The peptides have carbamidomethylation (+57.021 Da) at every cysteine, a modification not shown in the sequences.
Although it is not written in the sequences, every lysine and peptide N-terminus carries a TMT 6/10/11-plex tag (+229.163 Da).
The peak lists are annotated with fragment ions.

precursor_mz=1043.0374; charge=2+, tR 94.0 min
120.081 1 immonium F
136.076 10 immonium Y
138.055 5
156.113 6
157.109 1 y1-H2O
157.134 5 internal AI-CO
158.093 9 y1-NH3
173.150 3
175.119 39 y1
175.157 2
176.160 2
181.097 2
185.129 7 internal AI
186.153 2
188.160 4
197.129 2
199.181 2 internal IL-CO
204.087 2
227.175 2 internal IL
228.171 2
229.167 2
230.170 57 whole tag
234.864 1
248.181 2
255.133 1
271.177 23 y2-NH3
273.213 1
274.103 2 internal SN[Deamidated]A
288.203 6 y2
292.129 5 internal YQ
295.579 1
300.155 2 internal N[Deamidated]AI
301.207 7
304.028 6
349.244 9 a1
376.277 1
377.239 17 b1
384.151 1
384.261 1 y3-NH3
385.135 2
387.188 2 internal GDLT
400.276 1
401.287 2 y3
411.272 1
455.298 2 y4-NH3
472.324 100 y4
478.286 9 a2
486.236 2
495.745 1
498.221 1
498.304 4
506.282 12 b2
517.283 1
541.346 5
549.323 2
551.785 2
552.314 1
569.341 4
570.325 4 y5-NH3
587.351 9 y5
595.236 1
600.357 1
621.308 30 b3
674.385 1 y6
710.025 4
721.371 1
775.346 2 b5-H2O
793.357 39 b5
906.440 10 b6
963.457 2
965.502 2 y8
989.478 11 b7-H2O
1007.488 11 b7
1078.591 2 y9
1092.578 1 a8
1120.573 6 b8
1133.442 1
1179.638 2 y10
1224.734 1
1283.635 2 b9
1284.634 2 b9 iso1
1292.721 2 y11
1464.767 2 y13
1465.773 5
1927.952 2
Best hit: FEDGDLTLYQSN[Deamidated]AILR
How sure: 99%
Mods: deamidation on N12
Calculated mass: 2084.0629 Da
Mass error: -1.3 ppm
Intensity explained: 82%
Bond coverage: 14 of 15

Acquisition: This one is from Mus musculus. Conditions of this sample: material: liver. The protease used was trypsin. MS instrument: Q Exactive HF.